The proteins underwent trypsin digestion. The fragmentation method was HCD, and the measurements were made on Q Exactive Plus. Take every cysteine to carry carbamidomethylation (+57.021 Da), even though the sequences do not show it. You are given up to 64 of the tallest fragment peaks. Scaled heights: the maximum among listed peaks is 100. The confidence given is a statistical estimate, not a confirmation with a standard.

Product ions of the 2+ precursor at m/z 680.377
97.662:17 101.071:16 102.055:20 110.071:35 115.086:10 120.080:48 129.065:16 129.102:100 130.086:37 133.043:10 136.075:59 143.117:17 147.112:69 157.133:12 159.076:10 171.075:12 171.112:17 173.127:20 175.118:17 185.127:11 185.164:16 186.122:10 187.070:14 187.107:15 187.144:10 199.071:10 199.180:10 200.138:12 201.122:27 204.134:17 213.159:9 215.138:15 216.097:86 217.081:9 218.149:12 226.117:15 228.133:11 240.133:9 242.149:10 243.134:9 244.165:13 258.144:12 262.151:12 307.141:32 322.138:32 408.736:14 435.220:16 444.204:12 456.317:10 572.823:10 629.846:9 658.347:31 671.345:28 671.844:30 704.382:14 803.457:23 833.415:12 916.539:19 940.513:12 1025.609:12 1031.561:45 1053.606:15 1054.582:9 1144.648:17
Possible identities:
1. TNIDIVRQICK	99%
Modifications: only the fixed ones | Elemental formula: C57H102N18O18S | Intensity explained: 42% | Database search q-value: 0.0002 | Observed mass: 1358.739 Da | Residues the ladder does not order: R7-Q8
Fragment annotation: 147.11 is y1 | 307.14 is y2 | 704.38 is y5 | 803.46 is y6 | 916.54 is y7 | 1031.56 is y8 | 1144.65 is y9 | 572.82 is y9^2 | 629.85 is y10^2 | 216.10 is b2 | 444.20 is b4 | 940.51 is b8 | 1053.61 is b9 | 129.10 is y1-18 | 130.09 is y1-17 | 199.07 is b2-17 | 1025.61 is a9 | 101.07 is immonium Q | 133.04 is immonium C(cam)